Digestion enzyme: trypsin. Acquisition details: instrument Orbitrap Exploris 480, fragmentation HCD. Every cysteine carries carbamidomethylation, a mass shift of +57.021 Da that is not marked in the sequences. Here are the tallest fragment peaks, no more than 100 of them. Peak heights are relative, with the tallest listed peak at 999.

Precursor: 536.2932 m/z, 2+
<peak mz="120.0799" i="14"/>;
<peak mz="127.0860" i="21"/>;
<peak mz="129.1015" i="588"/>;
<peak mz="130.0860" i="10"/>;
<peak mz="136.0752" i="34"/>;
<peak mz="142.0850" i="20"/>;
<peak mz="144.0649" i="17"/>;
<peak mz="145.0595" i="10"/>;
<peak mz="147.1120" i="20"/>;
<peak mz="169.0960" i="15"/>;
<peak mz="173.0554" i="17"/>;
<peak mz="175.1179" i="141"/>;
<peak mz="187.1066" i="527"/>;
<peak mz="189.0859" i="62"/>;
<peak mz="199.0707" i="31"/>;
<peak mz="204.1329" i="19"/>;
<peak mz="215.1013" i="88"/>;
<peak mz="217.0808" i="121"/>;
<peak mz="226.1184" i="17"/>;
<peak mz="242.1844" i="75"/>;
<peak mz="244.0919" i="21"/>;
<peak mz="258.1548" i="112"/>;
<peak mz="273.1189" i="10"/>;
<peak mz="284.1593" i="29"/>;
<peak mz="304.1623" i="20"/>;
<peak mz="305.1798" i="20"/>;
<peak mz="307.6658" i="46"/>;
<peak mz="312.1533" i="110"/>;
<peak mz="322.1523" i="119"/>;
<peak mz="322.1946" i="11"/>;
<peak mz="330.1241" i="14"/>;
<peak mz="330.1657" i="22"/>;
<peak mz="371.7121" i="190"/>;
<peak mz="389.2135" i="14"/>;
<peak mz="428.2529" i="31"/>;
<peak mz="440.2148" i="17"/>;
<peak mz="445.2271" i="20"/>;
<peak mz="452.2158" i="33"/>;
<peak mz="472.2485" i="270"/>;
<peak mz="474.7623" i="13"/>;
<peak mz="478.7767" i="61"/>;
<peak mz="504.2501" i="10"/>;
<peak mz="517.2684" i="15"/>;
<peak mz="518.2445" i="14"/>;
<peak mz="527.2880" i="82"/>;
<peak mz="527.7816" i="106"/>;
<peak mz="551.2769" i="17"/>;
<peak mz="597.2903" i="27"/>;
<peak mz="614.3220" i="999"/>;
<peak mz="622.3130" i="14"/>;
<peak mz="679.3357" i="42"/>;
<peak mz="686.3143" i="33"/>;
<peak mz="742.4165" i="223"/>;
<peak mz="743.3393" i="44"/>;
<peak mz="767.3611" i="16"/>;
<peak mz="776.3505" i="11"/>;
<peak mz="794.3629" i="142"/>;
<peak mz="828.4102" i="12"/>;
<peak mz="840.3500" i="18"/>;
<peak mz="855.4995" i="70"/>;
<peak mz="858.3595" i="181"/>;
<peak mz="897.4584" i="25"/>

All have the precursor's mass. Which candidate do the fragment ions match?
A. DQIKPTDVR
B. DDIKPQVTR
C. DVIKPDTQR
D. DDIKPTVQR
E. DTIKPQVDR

Candidate E, DTIKPQVDR. b and y ions matched in the spectrum: 5 for A, 4 for B, 4 for C, 4 for D and 13 for E.

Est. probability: 99%
Labelled peaks: 175.1179 [y1], 187.1066 [int VD-CO], 189.0859 [a2], 199.0707 [b2-H2O], 215.1013 [int VD], 217.0808 [b2], 226.1184 [int PQ], 242.1844 [int IK], 273.1189 [y2-NH3], 307.6658 [y5^2], 312.1533 [b3-H2O], 330.1657 [b3], 371.7121 [y6^2], 389.2135 [y3], 428.2529 [y7^2], 440.2148 [int PQVD], 478.7767 [y8^2], 517.2684 [y4], 527.2880 [parent-H2O^2], 527.7816 [parent-NH3^2], 597.2903 [y5-NH3], 614.3220 [y5], 742.4165 [y6], 855.4995 [y7], 897.4584 [b8]